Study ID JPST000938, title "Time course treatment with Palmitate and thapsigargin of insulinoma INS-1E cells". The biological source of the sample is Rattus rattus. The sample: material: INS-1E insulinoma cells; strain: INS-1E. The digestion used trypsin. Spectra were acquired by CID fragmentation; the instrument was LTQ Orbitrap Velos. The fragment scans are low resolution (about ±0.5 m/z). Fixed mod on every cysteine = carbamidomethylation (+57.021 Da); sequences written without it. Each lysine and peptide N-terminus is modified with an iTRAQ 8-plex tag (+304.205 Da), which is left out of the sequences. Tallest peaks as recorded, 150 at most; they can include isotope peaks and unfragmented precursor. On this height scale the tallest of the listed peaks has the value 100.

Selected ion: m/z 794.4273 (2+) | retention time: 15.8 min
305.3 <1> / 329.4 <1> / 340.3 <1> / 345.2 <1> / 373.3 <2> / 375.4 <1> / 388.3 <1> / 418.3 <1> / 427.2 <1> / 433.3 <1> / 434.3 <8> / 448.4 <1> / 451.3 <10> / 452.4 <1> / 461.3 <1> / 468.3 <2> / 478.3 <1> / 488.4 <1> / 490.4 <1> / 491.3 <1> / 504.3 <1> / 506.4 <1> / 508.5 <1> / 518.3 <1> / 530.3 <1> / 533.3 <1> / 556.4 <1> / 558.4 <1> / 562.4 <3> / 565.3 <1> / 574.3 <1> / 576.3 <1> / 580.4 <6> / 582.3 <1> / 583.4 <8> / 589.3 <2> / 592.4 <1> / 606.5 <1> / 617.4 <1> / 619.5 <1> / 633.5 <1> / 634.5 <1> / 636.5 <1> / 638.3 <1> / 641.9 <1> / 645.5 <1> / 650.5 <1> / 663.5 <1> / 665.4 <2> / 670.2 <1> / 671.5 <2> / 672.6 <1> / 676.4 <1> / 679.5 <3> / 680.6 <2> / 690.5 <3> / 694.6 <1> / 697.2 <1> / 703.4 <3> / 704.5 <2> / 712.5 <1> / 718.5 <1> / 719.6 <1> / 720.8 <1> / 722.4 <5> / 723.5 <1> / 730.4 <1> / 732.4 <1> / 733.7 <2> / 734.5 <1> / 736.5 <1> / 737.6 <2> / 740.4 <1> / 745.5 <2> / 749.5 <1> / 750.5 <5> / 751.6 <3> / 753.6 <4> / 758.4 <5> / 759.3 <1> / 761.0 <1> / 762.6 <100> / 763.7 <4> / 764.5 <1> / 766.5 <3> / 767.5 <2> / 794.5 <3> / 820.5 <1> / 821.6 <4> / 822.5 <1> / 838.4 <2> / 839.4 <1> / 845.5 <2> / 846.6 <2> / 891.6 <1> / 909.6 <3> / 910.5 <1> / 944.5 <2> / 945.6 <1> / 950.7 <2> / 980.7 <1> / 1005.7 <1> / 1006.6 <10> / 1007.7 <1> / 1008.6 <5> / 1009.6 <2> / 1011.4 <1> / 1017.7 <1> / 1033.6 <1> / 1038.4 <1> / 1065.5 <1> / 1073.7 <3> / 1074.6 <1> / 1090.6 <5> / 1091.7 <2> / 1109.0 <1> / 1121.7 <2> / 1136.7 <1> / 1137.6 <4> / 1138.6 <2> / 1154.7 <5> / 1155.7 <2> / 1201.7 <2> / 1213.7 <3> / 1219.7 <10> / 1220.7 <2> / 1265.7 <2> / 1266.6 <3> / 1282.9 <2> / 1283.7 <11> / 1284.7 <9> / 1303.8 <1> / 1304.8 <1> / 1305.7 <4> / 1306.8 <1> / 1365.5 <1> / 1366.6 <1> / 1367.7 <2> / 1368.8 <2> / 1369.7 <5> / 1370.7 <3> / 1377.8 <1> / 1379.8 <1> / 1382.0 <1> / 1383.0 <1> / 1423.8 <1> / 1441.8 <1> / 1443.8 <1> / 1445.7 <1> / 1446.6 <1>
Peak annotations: 434.3 = b1; 451.3 = y1; 452.4 = y1 M+1; 562.4 = y2-H2O; 580.4 = y2; 679.5 = y3; 680.6 = y3 M+1; 750.5 = y4; 751.6 = y4 M+1; 821.6 = y5; 822.5 = y5 M+1; 909.6 = b6; 910.5 = b6 M+1; 950.7 = y6; 1008.6 = b7; 1009.6 = b7 M+1; 1154.7 = y8; 1155.7 = y8 M+1
Assignment: EGM(+15.99)EAAVEK, probability 0.90
Mods: oxidation on M3
Formula: C53[13C]14H114N16[15N]2O23S
Theoretical neutral mass: 1586.8435 Da
Precursor error: -2.2 ppm
Share of listed intensity explained: 16%
Bond coverage: 7 of 8
Protein match: 5'-3' exoribonuclease (Xrn2, A6K799)
Precursor neutral mass: 1586.840 Da